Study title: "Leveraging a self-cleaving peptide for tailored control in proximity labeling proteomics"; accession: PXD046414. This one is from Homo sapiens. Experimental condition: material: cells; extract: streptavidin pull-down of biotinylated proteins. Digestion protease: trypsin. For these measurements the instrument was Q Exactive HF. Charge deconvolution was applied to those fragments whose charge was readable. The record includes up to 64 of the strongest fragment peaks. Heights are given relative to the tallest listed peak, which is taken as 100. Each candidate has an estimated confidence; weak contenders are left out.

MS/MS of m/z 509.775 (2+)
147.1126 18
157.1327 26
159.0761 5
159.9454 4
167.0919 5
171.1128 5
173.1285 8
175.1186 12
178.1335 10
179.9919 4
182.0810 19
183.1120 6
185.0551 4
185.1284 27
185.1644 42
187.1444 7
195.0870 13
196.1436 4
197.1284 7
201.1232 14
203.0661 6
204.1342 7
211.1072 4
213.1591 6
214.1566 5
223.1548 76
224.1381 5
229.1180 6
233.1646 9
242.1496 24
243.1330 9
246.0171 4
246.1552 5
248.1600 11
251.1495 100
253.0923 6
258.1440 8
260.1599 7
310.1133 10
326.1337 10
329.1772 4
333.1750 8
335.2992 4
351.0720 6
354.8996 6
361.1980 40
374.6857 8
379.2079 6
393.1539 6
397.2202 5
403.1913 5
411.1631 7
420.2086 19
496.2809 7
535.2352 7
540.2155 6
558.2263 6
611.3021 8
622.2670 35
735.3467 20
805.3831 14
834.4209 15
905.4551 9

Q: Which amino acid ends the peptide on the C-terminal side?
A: That is lysine (K).

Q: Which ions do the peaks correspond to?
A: y1 147.1126 | y3 333.1750 | y4 420.2086 | y5 535.2352 | y6 622.2670 | y7 735.3467 | y8 834.4209 | y9 905.4551 | b2 185.1284 | y2-18 258.1440 | a2 157.1327

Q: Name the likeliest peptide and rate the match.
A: LAVISDSGEK - high, 99%

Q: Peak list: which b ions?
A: b2.

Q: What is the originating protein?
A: Histone-lysine N-methyltransferase 2A (KMT2A, Q03164), residues 2949 to 2958.

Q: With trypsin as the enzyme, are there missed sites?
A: None.

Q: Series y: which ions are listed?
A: y1, y3, y4, y5, y6, y7, y8 and y9.